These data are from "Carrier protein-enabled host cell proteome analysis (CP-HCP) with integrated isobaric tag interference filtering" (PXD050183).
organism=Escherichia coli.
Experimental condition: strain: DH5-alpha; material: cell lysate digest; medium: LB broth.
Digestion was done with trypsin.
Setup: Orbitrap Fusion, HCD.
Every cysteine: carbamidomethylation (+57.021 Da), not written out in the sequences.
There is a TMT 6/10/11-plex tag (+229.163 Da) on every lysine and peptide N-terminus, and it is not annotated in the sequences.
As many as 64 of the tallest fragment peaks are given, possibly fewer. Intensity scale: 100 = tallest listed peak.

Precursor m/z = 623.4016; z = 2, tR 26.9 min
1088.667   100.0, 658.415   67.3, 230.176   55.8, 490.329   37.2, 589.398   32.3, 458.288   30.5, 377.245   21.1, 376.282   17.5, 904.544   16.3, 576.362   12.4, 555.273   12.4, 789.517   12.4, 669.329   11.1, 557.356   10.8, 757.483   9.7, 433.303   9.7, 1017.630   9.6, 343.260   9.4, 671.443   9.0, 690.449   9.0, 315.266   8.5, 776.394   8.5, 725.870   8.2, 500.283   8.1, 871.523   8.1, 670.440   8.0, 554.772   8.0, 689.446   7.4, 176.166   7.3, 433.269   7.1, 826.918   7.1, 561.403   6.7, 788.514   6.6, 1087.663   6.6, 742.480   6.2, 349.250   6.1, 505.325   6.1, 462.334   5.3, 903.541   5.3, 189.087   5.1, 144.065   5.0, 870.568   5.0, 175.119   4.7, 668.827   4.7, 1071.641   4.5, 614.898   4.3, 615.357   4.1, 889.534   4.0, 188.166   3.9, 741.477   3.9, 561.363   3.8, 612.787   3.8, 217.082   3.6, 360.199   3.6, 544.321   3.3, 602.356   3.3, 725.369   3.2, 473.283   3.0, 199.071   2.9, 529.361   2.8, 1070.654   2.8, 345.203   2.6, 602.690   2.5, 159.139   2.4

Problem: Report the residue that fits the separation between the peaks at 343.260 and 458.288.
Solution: The gap comes to 115.028. The residue that fits is aspartate (D), residue mass 115.027.

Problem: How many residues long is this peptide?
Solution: 7 residues in total.

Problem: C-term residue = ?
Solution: K, that is, lysine.

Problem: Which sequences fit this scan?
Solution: IDVIAEK
Probability: 99%

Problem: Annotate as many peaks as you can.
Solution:
* 376.282 = y1
* 505.325 = y2
* 576.362 = y3
* 689.446 = y4
* 788.514 = y5
* 903.541 = y6
* 343.260 = b1
* 458.288 = b2
* 557.356 = b3
* 670.440 = b4
* 741.477 = b5
* 671.443 = y4-H2O
* 315.266 = a1
* 529.361 = a3
* 614.898 = precursor-NH3^2+

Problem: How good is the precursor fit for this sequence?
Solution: Since the calculated m/z is 623.3946, the error works out to +11.3 ppm.

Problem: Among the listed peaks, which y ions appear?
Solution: y1, y2, y3, y4, y5 and y6.

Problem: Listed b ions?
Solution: b1, b2, b3, b4 and b5.